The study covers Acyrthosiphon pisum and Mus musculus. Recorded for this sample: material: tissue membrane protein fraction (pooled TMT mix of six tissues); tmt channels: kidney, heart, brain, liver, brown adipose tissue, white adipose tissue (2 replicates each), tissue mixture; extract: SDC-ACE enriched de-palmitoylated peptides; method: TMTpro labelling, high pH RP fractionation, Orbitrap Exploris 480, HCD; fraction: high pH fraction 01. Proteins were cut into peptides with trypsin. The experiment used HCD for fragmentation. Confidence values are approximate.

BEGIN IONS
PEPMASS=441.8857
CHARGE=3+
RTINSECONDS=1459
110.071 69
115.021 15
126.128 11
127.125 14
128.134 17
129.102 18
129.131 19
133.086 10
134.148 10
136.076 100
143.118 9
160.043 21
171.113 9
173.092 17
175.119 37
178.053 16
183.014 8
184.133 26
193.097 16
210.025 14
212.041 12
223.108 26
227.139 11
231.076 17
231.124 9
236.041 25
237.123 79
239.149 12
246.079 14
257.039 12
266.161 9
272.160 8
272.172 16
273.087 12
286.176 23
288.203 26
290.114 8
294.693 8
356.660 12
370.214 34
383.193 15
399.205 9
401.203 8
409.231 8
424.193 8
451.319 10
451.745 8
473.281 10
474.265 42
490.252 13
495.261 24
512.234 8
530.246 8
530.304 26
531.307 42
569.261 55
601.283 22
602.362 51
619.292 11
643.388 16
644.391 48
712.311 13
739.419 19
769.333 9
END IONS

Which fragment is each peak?
y1 (175.12); y2 (288.20); y4 (474.27); y5 (602.36); y6 (739.42); y6(2+) (370.21); y7(2+) (451.75); y8(2+) (495.26); H immonium (110.07); Y immonium (136.08)

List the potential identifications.
NGYSYHKGELR
Probability: 0.99

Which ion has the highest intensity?
It is Y immonium at m/z 136.076: the immonium ion of tyrosine.

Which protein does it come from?
Contactin-1 (Cntn1, P12960, Mus musculus), residues 367 to 377.